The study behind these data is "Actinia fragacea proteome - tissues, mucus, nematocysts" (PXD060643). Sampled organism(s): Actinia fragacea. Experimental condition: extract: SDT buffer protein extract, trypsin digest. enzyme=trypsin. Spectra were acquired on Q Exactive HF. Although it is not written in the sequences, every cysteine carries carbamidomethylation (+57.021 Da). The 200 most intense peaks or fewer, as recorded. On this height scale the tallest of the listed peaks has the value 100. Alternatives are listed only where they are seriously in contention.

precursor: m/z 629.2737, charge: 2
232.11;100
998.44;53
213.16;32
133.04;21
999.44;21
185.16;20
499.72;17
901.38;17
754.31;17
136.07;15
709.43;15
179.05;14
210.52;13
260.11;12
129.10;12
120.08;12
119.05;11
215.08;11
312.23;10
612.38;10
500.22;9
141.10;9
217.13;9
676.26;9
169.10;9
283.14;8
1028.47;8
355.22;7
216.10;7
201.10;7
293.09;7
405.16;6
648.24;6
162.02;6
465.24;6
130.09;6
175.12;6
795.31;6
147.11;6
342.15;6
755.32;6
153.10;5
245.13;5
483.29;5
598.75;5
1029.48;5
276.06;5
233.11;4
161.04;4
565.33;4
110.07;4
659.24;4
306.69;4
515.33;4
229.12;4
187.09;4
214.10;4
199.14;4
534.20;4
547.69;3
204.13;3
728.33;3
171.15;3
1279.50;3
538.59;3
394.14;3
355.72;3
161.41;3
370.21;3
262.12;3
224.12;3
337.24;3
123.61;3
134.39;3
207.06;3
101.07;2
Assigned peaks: 120.08 immonium F | 129.10 y1-H2O | 130.09 y1-NH3 | 133.04 a1 | 147.11 y1 | 204.13 y2 | 217.13 int PF-CO | 232.11 a2 | 233.11 a2 M+1 | 245.13 int PF | 260.11 b2 | 262.12 int NF | 405.16 int PFC | 465.24 y4 | 499.72 y8++ | 500.22 y8++ M+1 | 534.20 int PFCE | 648.24 int PFCEN | 754.31 y6 | 755.32 y6 M+1 | 795.31 int PFCENF | 901.38 y7 | 998.44 y8 | 999.44 y8 M+1
Possible identities: {"CVPFCENFGK": 0.99}
Modified residues: only the fixed ones
Elemental formula: C55H80N14O16S2
Error: +0.8 ppm
Explained intensity: 51%
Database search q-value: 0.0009
From protein: Mucin-5AC-like (LOC116293413, A0A6P8HLS4)
Precursor neutral mass: 1256.533 Da
Peptide ends: one end was not made by the enzyme
Order not fixed by the main ion series: C1-V2, C5-E6, N7-F8